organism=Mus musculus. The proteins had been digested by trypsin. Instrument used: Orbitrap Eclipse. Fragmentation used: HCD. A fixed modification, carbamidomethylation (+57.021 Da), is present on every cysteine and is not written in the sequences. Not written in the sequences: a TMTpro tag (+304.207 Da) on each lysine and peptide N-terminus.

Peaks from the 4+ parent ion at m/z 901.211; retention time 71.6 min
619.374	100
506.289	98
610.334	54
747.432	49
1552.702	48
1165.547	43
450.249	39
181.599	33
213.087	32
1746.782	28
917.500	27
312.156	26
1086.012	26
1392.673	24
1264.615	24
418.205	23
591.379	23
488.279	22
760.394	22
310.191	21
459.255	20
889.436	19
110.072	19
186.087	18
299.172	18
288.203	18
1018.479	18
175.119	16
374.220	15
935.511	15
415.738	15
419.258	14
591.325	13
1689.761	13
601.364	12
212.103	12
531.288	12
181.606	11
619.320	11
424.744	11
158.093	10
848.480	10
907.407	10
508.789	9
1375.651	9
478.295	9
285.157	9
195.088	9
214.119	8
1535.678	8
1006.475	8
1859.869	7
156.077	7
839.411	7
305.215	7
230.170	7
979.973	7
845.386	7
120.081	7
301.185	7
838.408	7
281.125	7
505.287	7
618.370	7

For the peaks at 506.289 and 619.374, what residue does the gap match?
Delta = 113.085; match: leucine or isoleucine (L/I) (residue mass 113.084).

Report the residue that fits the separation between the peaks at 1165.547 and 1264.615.
It works out to 99.068, which fits valine (V) (residue mass 99.068).

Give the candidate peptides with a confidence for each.
GGSIQTSVNALVPDVLGHCQVFEETQIGGER
ID confidence: high
Alternative assignments: none

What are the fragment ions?
110.072 H immonium, 120.081 F immonium, 158.093 y1-NH3, 175.119 y1, 186.087 NA internal, 195.088 GH internal, 213.087 PD internal, 214.119 VN internal, 285.157 VNA internal, 299.172 NAL internal, 305.215 intact tag, 312.156 VPD internal, 418.205 y4, 419.258 b2, 478.295 a3, 488.279 b3-H2O, 506.289 b3, 531.288 y5, 591.379 a4, 601.364 b4-H2O, 619.320 PDVLGH internal, 619.374 b4, 747.432 b5, 760.394 y7, 845.386 y14++, 848.480 b6, 889.436 y8, 917.500 b7-H2O, 935.511 b7, 979.973 y17++, 1018.479 y9, 1086.012 y19++, 1165.547 y10, 1264.615 y11, 1375.651 y12-NH3, 1392.673 y12, 1535.678 y13-NH3, 1552.702 y13, 1689.761 y14, 1746.782 y15, 1859.869 y16

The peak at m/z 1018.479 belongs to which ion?
The peak at m/z 1018.479 is the ion y9, which here means the last 9 residues (EETQIGGER), charge 1+.

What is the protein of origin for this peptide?
T-complex protein 1 subunit eta (Cct7, P80313), residues 327 to 357.

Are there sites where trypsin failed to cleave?
Zero missed sites.

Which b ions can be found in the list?
b2, b3, b4, b5, b6 and b7.